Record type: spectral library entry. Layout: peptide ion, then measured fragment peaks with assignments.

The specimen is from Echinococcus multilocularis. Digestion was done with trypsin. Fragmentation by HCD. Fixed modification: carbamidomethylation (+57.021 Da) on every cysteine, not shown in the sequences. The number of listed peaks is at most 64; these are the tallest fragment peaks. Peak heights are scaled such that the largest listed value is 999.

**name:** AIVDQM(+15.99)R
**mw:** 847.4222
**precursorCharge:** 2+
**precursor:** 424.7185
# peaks
picco 60.045 int. 18, picco 60.738 int. 13, picco 63.073 int. 12, picco 65.869 int. 11
picco 66.699 int. 14, picco 69.070 int. 13, picco 70.066 int. 134, picco 72.078 int. 19
picco 72.082 int. 274 = V immonium, picco 74.061 int. 38, picco 84.045 int. 59 = Q-NH3 immonium, picco 84.081 int. 145
picco 85.438 int. 11, picco 86.097 int. 875 = L/I immonium, picco 86.102 int. 11, picco 101.071 int. 20 = Q immonium
picco 101.108 int. 13, picco 102.055 int. 51, picco 110.072 int. 78, picco 112.088 int. 28 = R-NH3 immonium
picco 115.087 int. 19, picco 120.081 int. 59, picco 127.087 int. 14, picco 129.102 int. 136
picco 129.283 int. 12, picco 130.086 int. 32, picco 136.076 int. 46, picco 142.122 int. 25
picco 147.113 int. 42, picco 157.134 int. 999 = a2, picco 157.155 int. 16, picco 158.093 int. 26 = y1-NH3
picco 169.134 int. 15, picco 173.129 int. 50, picco 175.119 int. 118 = y1, picco 184.108 int. 12
picco 185.129 int. 305 = b2, picco 185.165 int. 27, picco 187.107 int. 25 = int VD-CO, picco 187.144 int. 47
picco 189.088 int. 12, picco 197.104 int. 12, picco 204.134 int. 37, picco 211.071 int. 12
picco 215.103 int. 19 = int VD, picco 215.139 int. 24, picco 216.078 int. 110, picco 226.119 int. 12
picco 260.142 int. 15, picco 274.188 int. 20, picco 302.647 int. 69, picco 303.206 int. 24
picco 322.154 int. 17 = y2, picco 332.109 int. 23, picco 386.215 int. 146 = y3-CH4SO, picco 387.210 int. 27
picco 450.212 int. 80 = y3, picco 501.241 int. 192 = y4-CH4SO, picco 536.781 int. 18, picco 565.241 int. 148 = y4
picco 600.200 int. 15, picco 600.309 int. 340 = y5-CH4SO, picco 634.305 int. 15, picco 664.309 int. 165 = y5
Reliability: 0.99

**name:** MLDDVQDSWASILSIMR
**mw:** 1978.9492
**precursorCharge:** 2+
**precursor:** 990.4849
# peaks
picco 136.076 int. 124, picco 147.113 int. 114, picco 159.092 int. 112 = W immonium, picco 169.134 int. 55
picco 172.116 int. 220, picco 175.119 int. 396 = y1, picco 187.108 int. 94 = int DV-CO, picco 201.124 int. 91 = int SI
picco 211.144 int. 52, picco 214.119 int. 59, picco 215.103 int. 79 = int DV, picco 215.139 int. 65
picco 217.137 int. 999 = a2, picco 228.134 int. 102 = int VQ, picco 229.118 int. 91 = int LD, picco 231.062 int. 107 = int DD
picco 231.116 int. 55, picco 244.092 int. 126 = int QD, picco 244.165 int. 95, picco 245.132 int. 524 = b2
picco 271.183 int. 79, picco 284.124 int. 61, picco 285.155 int. 68, picco 288.203 int. 98
picco 289.132 int. 95 = y2-NH3, picco 299.179 int. 123, picco 302.134 int. 84, picco 302.635 int. 148
picco 306.159 int. 300 = y2, picco 330.130 int. 386 = int DDV, picco 331.126 int. 61 = int QDS, picco 343.162 int. 88 = int DVQ
picco 344.145 int. 376 = int LDD, picco 360.159 int. 310 = b3, picco 415.219 int. 135, picco 419.243 int. 162 = y3
picco 443.216 int. 119 = int LDDV, picco 458.185 int. 65 = int DDVQ, picco 461.170 int. 176, picco 475.186 int. 680 = b4
picco 498.254 int. 56, picco 506.277 int. 598 = y4, picco 528.250 int. 66, picco 529.232 int. 88
picco 546.259 int. 272 = a5, picco 574.252 int. 110 = b5, picco 619.360 int. 541 = y5, picco 702.319 int. 52 = b6
picco 732.444 int. 241 = y6, picco 816.408 int. 71, picco 819.477 int. 691 = y7, picco 890.514 int. 935 = y8
picco 1076.592 int. 622 = y9, picco 1163.625 int. 901 = y10, picco 1260.632 int. 70 = y11-H2O, picco 1278.652 int. 855 = y11
picco 1388.702 int. 144 = y12-H2O, picco 1389.686 int. 241 = y12-NH3, picco 1406.707 int. 976 = y12, picco 1505.775 int. 152 = y13
picco 1620.797 int. 102 = y14, picco 1621.778 int. 54, picco 1735.856 int. 100, picco 1736.827 int. 69
Reliability: 0.99

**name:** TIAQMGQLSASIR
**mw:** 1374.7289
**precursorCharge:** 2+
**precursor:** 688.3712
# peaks
picco 101.071 int. 167 = Q immonium, picco 110.072 int. 52, picco 120.081 int. 120, picco 129.102 int. 112
picco 136.076 int. 72, picco 142.123 int. 42, picco 143.118 int. 45, picco 147.113 int. 41
picco 169.133 int. 37, picco 175.119 int. 272 = y1, picco 180.102 int. 188, picco 183.076 int. 94
picco 184.108 int. 44, picco 186.087 int. 53 = int GQ, picco 186.124 int. 95, picco 187.144 int. 999 = a2
picco 197.128 int. 54 = b2-H2O, picco 200.103 int. 297 = int AQ, picco 201.123 int. 58 = int LS, picco 202.083 int. 47
picco 212.103 int. 46, picco 214.119 int. 40, picco 215.139 int. 476 = b2, picco 216.118 int. 70
picco 227.102 int. 49, picco 229.118 int. 51, picco 234.124 int. 60, picco 261.127 int. 86
picco 262.085 int. 39, picco 276.167 int. 67, picco 283.140 int. 98, picco 286.175 int. 102 = b3
picco 288.203 int. 47 = y2, picco 301.151 int. 166, picco 303.203 int. 62, picco 304.161 int. 145
picco 317.127 int. 59 = int QMG, picco 361.153 int. 44, picco 372.224 int. 59, picco 375.169 int. 75
picco 375.234 int. 53 = y3, picco 414.233 int. 80 = b4, picco 446.275 int. 69 = y4, picco 474.240 int. 48
picco 533.306 int. 229 = y5, picco 536.780 int. 63 = y10-H2O(2+), picco 646.388 int. 205 = y6, picco 774.447 int. 82 = y7
picco 775.396 int. 56, picco 789.370 int. 129, picco 814.449 int. 47 = y8-NH3, picco 831.468 int. 635 = y8
picco 848.431 int. 41, picco 862.424 int. 223, picco 891.441 int. 68, picco 902.457 int. 140
picco 962.509 int. 498 = y9, picco 975.511 int. 248, picco 1073.545 int. 52 = y10-NH3, picco 1074.543 int. 98
picco 1075.533 int. 73, picco 1090.565 int. 135 = y10, picco 1115.567 int. 82, picco 1161.604 int. 341 = y11
Reliability: 0.99